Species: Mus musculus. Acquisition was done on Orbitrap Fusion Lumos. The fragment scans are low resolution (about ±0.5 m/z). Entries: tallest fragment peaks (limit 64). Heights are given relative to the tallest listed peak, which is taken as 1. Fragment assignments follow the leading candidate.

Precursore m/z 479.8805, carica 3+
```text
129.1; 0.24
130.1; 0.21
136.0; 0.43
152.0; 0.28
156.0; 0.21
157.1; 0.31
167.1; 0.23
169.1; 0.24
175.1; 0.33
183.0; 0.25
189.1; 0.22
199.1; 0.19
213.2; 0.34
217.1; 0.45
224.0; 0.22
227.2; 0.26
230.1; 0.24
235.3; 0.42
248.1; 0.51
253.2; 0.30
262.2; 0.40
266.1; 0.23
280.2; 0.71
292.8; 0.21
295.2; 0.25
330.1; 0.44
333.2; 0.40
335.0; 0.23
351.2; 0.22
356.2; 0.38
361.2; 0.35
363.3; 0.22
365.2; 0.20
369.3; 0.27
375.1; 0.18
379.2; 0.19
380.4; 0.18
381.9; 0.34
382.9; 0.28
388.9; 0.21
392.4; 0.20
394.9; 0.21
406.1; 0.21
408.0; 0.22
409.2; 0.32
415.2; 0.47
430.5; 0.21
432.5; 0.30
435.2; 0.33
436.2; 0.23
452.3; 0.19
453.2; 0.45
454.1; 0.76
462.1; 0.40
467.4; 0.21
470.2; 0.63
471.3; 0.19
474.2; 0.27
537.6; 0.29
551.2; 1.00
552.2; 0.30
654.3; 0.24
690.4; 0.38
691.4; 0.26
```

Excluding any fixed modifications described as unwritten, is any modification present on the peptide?
Reportable modification: yes; phosphorylation on S3 and phosphorylation on S5.

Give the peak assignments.
  157.1 y1-H2O
  169.1 b2
  175.1 y1
  262.2 y2
  333.2 y3
  379.2 b8-H3PO4^2 or a4
  470.2 y4
  471.3 y4 13C
  654.3 y6

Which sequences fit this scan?
APS[Phospho]AS[Phospho]PLAIHASR 99%

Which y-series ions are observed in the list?
y1, y2, y3, y4 and y6.